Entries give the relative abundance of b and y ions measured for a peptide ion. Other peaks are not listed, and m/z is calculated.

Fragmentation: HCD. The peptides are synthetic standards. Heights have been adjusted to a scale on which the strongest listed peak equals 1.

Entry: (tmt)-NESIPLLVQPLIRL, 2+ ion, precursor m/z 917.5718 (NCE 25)
m=1161.772 i=1.00 [y10]
m=673.372 i=0.86 [b4]
m=473.256 i=0.21 [b2]
m=1223.720 i=0.20 [b9]
m=852.024 i=0.19 [b13++]
m=560.288 i=0.17 [b3]
m=1095.661 i=0.17 [b8]
m=1361.888 i=0.16 [y12]
m=611.424 i=0.13 [y5]
m=739.482 i=0.12 [y6]
m=996.593 i=0.09 [b7]
m=344.213 i=0.07 [b1]
m=288.203 i=0.05 [y2]
m=951.635 i=0.05 [y8]
m=1490.930 i=0.05 [y13]
m=1064.719 i=0.03 [y9]
m=1546.941 i=0.03 [b12]

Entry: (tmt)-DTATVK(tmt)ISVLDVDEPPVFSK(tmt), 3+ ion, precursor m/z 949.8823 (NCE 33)
m=801.479 i=1.00 [b11++]
m=452.279 i=0.84 [y6++]
m=903.550 i=0.80 [y6]
m=973.048 i=0.76 [b14++]
m=908.527 i=0.75 [b13++]
m=687.424 i=0.34 [b9++]
m=743.966 i=0.34 [b10++]
m=637.890 i=0.30 [b8++]
m=806.497 i=0.27 [y5]
m=851.014 i=0.27 [b12++]
m=594.374 i=0.23 [b7++]
m=610.376 i=0.23 [y3]
m=1032.593 i=0.19 [y7]
m=463.308 i=0.18 [y2]
m=537.832 i=0.16 [b6++]
m=376.276 i=0.15 [y1]
m=1147.620 i=0.12 [y8]
m=345.197 i=0.11 [b1]
m=1021.575 i=0.11 [b15++]
m=1246.688 i=0.11 [y9]
m=403.752 i=0.06 [y5++]
m=1361.715 i=0.06 [y10]
m=446.245 i=0.04 [b2]
m=517.282 i=0.04 [b3]
m=618.330 i=0.04 [b4]
m=709.445 i=0.04 [y4]
m=717.398 i=0.04 [b5]
m=1474.799 i=0.04 [y11]
m=1066.124 i=0.03 [y15++]
m=1119.635 i=0.03 [b17++]
m=1252.225 i=0.03 [y19++]
m=1074.656 i=0.02 [b6]
m=1166.182 i=0.02 [y17++]
m=1187.740 i=0.02 [b7]
m=1660.900 i=0.02 [y13]
m=1945.089 i=0.02 [b14]
m=1115.659 i=0.01 [y16++]
m=1201.701 i=0.01 [y18++]
m=1274.772 i=0.01 [b8]
m=1373.840 i=0.01 [b9]
m=1601.951 i=0.01 [b11]
m=1816.047 i=0.01 [b13]

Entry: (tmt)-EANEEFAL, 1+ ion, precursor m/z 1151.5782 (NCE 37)
m=802.378 i=1.00 [b5]
m=673.335 i=0.74 [b4]
m=359.213 i=0.68 [b1]
m=544.293 i=0.55 [b3]
m=430.250 i=0.43 [b2]
m=949.446 i=0.35 [b6]
m=1020.484 i=0.09 [b7]

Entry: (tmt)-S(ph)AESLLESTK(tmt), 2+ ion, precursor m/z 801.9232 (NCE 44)
m=376.276 i=1.00 [y1]
m=564.355 i=0.55 [y3]
m=693.398 i=0.34 [y4]
m=477.323 i=0.32 [y2]
m=397.169 i=0.29 [b1]
m=806.482 i=0.17 [y5]
m=1006.598 i=0.09 [y7]

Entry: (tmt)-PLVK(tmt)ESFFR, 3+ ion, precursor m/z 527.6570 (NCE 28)
m=175.119 i=1.00 [y1]
m=630.392 i=0.98 [b7++]
m=703.926 i=0.97 [b8++]
m=556.858 i=0.80 [b6++]
m=513.342 i=0.71 [b5++]
m=556.288 i=0.43 [y4]
m=448.820 i=0.25 [b4++]
m=571.332 i=0.22 [y7++]
m=440.307 i=0.18 [b2]
m=521.798 i=0.17 [y6++]
m=627.874 i=0.14 [y8++]
m=539.375 i=0.09 [b3]
m=685.330 i=0.08 [y5]
m=322.187 i=0.06 [y2]
m=1042.588 i=0.06 [y6]
m=1141.657 i=0.06 [y7]
m=469.256 i=0.05 [y3]

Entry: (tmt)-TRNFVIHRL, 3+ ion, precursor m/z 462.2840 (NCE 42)
m=425.262 i=1.00 [y3]
m=424.253 i=0.45 [b5++]
m=538.346 i=0.42 [y4]
m=244.163 i=0.28 [b2++]
m=480.795 i=0.28 [b6++]
m=374.719 i=0.26 [b4++]
m=301.185 i=0.18 [b3++]
m=637.414 i=0.17 [y5]
m=847.499 i=0.17 [b5]
m=549.325 i=0.14 [b7++]
m=288.203 i=0.12 [y2]
m=331.218 i=0.11 [b1]
m=960.583 i=0.08 [b6]
m=213.135 i=0.07 [y3++]
m=748.430 i=0.07 [b4]
m=898.526 i=0.06 [y7]
m=132.102 i=0.04 [y1]
m=487.319 i=0.04 [b2]
m=784.483 i=0.04 [y6]
m=527.817 i=0.03 [y8++]